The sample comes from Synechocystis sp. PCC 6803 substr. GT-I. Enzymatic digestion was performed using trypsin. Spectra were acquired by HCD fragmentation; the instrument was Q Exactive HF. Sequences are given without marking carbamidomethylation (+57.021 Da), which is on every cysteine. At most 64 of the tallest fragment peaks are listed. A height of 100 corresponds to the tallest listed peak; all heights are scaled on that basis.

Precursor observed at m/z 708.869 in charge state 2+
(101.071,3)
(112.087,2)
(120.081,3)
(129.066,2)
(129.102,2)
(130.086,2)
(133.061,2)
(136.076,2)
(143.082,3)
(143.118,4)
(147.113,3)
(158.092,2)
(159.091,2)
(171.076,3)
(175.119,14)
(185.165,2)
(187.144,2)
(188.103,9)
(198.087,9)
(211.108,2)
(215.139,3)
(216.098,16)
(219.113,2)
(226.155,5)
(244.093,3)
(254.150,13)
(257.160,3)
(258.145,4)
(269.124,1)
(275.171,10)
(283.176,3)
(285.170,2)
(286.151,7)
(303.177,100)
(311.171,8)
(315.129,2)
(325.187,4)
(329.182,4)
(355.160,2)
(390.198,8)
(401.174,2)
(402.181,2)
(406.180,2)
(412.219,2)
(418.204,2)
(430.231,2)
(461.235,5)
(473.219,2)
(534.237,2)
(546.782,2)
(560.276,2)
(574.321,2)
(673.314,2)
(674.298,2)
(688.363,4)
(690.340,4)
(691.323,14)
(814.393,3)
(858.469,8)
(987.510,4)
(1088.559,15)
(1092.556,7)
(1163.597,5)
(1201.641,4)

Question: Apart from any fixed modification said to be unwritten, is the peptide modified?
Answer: Yes. What should be reported: deamidation on N11.

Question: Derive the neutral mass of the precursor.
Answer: The value is 1415.723 Da, the product of (m/z − 1.00728) and 2.

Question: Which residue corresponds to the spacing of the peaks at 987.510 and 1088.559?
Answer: It works out to 101.049, which fits threonine (T) (residue mass 101.048).

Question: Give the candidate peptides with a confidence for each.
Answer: NTITEGINLAN[Deamidated]QK
Estimated probability: 0.99

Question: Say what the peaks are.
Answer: 101.071 (immonium Q), 129.102 (y1-H2O), 130.086 (y1-NH3), 147.113 (y1), 188.103 (a2), 198.087 (b2-H2O), 216.098 (b2), 257.160 (y2-H2O), 258.145 (y2-NH3), 275.171 (y2), 311.171 (b3-H2O), 315.129 (int. AN[Deamidated]Q), 329.182 (b3), 390.198 (y3), 412.219 (b4-H2O), 430.231 (b4), 461.235 (y4), 574.321 (y5), 688.363 (y6), 858.469 (y8), 987.510 (y9), 1088.559 (y10), 1201.641 (y11)

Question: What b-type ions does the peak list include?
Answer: b2, b3 and b4.

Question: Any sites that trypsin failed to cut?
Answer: Missed sites: 0.

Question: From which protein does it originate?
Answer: Sll1033 protein (sll1033, P72756), residues 479 to 491.